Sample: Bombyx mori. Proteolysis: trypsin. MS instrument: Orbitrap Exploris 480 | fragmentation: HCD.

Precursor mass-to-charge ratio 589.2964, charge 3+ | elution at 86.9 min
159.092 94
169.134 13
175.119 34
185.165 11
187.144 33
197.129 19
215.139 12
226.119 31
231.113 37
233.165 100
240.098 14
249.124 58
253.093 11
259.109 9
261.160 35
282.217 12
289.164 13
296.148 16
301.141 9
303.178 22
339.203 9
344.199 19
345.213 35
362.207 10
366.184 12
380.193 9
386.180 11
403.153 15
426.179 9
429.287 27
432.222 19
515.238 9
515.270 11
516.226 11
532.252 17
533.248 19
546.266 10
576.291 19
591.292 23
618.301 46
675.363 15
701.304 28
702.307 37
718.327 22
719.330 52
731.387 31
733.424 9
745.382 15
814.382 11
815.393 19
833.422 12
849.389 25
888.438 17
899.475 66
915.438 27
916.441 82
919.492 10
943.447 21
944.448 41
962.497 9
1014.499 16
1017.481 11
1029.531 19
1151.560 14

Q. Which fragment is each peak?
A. y1 +R (175.119); y2 +Q (303.178); y3 +E (432.222); y4 +W (618.301); y5 +L (731.387); y7 +PA (899.475); y8 +D (1014.499); y9 +H (1151.560); y12^2+ +PQL (745.382); y4-NH3^2+ (301.141); b2-H2O (259.109); b7-H2O (849.389); b9-H2O (1017.481); a2 (249.124); internal PQL (339.203); internal PQLHD (591.292); immonium W (159.092)

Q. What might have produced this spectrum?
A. EFPQLHDPALWEQR
P(correct): 0.99

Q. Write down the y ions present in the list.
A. y1, y2, y3, y4, y5, y7, y8, y9 and y12.

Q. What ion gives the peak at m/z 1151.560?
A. m/z 1151.560 = y9; the last 9 residues (HDPALWEQR), charge 1+.

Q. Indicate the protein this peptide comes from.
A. asparaginase (A0A8R2AIW2), residues 87 to 100; it is shared, with other genes numbering 1.